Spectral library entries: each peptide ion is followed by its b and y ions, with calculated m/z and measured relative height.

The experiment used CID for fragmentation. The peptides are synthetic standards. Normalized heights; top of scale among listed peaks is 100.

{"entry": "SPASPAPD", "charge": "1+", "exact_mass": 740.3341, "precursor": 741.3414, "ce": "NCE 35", "productMz": [231.098,256.129,302.135,343.161,399.187,440.214,486.219,511.251,557.257,608.304,654.309], "h": [45.0,8.0,4.0,13.0,70.0,5.0,27.0,100.0,3.0,5.0,2.0], "assignment": ["y2+","b3+","y3+","b4+","y4+","b5+","y5+","b6+","y6+","b7+","y7+"]}

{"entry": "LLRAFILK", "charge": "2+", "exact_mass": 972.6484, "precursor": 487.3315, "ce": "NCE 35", "productMz": [147.113,227.175,260.197,357.737,373.281,374.247,383.277,414.279,430.789,454.314,520.349,591.386,601.382,714.466,747.488,827.550], "h": [13.0,2.0,21.0,4.0,5.0,3.0,5.0,2.0,5.0,2.0,1.0,5.0,20.0,92.0,5.0,100.0], "assignment": ["y1+","b2+","y2+","b6++","y3+","y6++","b3+","b7++","y7++","b4+","y4+","y5+","b5+","b6+","y6+","b7+"]}

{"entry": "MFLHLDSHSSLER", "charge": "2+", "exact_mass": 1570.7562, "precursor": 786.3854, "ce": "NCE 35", "productMz": [279.116,304.162,364.688,392.200,417.246,504.278,522.259,529.259,591.310,642.343,647.331,699.330,720.865,728.369,757.370,815.401,844.402,930.428,981.461,1043.512,1068.493,1155.525,1180.571,1268.609,1293.655,1397.652], "h": [4.0,2.0,3.0,3.0,2.0,9.0,4.0,21.0,100.0,32.0,52.0,3.0,14.0,17.0,28.0,54.0,6.0,99.0,9.0,86.0,6.0,2.0,28.0,3.0,5.0,9.0], "assignment": ["b2+","y2+","y6++","b3+","y3+","y4+","y9++","b4+","y5+","b5+","y11++","b12++","y12++","y6+","b6+","y7+","b7+","y8+","b8+","y9+","b9+","b10+","y10+","b11+","y11+","b12+"]}